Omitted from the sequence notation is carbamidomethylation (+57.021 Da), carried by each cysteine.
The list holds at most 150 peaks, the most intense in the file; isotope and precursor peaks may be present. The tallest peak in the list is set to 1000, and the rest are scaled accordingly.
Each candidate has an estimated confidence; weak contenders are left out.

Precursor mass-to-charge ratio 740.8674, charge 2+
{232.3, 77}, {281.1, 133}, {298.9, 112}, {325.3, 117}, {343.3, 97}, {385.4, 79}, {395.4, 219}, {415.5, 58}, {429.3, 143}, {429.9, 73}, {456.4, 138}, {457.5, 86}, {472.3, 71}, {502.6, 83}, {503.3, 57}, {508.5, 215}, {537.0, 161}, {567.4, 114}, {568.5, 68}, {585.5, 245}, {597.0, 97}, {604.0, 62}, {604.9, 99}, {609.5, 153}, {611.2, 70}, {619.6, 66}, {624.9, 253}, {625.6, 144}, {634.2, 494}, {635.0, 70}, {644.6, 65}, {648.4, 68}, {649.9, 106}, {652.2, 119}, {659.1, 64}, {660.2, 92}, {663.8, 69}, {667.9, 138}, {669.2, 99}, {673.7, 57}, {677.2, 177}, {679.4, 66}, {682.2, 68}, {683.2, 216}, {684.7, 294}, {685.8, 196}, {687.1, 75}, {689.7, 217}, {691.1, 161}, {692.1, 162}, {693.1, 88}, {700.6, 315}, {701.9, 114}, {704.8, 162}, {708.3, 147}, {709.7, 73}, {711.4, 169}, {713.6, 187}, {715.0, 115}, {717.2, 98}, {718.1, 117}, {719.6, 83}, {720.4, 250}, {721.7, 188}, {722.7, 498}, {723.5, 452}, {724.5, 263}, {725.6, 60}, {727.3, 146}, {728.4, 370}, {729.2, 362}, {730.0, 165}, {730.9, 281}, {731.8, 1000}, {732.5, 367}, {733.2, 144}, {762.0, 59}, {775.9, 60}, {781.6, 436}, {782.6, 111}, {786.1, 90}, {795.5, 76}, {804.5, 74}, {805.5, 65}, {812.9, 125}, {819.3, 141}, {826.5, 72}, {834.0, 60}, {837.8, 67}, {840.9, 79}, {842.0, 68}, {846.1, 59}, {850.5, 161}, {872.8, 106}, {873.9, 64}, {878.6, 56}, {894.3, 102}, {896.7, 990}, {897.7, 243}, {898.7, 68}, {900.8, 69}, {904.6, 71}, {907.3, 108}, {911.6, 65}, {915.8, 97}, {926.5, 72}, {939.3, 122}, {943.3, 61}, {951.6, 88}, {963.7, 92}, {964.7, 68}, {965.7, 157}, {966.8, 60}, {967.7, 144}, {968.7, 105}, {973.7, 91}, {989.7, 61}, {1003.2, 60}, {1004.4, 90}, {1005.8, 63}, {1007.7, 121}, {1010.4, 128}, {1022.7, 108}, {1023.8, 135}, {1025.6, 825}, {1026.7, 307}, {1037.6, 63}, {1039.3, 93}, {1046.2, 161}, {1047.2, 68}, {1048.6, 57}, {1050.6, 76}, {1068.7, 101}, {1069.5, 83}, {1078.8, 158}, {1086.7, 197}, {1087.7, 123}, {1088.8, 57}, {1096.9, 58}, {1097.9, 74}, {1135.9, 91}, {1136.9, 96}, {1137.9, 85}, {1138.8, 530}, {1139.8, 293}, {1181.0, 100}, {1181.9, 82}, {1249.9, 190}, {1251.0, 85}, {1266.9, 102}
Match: LTQLEDGDTLYGR
ID confidence: 99%
Modifications: none | Molecular formula: C63H101N17O24 | Intensity explained: 37% | Bonds covered: 11 of 12 | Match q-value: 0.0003 | Observed mass: 1479.720 Da | Order taken from the database: G12-R13
Matched peaks:
  232.3 y2+
  325.3 b3-H2O+
  343.3 b3+
  395.4 y3+
  456.4 b4+
  508.5 y4+
  567.4 b5-H2O+
  585.5 b5+
  609.5 y5+
  634.2 y11++
  684.7 y12++
  700.6 b6+
  724.5 y6+
  725.6 y6+ M+1
  731.8 precursor-H2O++
  781.6 y7+
  782.6 y7+ M+1
  878.6 y8-H2O+
  896.7 y8+
  897.7 y8+ M+1
  973.7 b9+
  1025.6 y9+
  1026.7 y9+ M+1
  1068.7 b10-H2O+
  1069.5 b10-H2O+ M+1
  1086.7 b10+
  1087.7 b10+ M+1
  1138.8 y10+
  1139.8 y10+ M+1
  1266.9 y11+

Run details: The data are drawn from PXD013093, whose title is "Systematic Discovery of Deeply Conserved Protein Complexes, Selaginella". Source species: Selaginella moellendorffii. Digestion enzyme: trypsin. Which instrument? Orbitrap Fusion Lumos. Fragment m/z values are accurate only to about 0.5.